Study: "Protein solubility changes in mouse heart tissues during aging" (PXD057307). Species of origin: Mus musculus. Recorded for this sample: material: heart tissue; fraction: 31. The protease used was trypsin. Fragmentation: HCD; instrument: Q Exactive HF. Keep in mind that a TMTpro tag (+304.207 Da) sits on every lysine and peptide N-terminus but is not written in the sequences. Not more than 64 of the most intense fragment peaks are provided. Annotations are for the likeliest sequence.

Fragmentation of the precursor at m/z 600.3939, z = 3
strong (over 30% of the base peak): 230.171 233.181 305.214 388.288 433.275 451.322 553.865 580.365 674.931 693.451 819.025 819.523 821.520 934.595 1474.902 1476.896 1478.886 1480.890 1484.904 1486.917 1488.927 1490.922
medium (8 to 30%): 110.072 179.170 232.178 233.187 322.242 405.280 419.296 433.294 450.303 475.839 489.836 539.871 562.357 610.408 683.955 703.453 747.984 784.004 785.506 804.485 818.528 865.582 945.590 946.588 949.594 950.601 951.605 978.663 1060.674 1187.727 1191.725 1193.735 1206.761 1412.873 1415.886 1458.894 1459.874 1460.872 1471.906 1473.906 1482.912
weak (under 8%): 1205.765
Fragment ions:
305.214  intact tag
405.280  a1
433.275  b1
433.294  b2++
451.322  y1
489.836  b3++
553.865  b4++
562.357  y2-H2O
580.365  y2
610.408  b5++
674.931  b6++
683.955  y6++
693.451  y3
804.485  y4-NH3
865.582  b2
934.595  y5
978.663  b3
Match: QKLQLEK
ID confidence: very strong
Elemental formula: C63[13C]21H146N14[15N]6O21 | Monoisotopic mass: 1798.1498 Da | Bond coverage: 6 of 6 | Measured neutral mass: 1798.160 Da